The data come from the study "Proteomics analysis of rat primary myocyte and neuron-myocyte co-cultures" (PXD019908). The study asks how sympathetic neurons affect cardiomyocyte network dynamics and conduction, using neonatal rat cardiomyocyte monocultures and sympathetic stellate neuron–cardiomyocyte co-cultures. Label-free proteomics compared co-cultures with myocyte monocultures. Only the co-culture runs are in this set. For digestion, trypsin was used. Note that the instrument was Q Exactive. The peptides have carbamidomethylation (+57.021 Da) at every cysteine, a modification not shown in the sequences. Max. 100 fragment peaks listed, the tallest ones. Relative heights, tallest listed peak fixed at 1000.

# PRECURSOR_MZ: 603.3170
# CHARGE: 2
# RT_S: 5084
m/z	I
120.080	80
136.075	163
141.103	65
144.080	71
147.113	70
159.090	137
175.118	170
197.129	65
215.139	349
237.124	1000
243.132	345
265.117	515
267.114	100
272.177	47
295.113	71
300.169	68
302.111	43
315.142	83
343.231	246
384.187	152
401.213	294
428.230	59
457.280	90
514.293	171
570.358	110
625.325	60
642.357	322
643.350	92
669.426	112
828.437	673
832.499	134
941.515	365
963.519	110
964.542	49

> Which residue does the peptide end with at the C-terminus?
R, that is, arginine.

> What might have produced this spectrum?
TYIWQIPER (near certain, 99%)

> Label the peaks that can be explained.
Y immonium 136.075, W immonium 159.090, y1 175.118, a2 237.124, b2 265.117, internal IW 300.169, internal WQ 315.142, y3-NH3 384.187, y3 401.213, internal IWQ 428.230, y4 514.293, y5-NH3 625.325, y5 642.357, y6 828.437, y7 941.515

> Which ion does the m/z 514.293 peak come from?
The m/z 514.293 peak is y4, meaning the last 4 residues (IPER), charge 1+.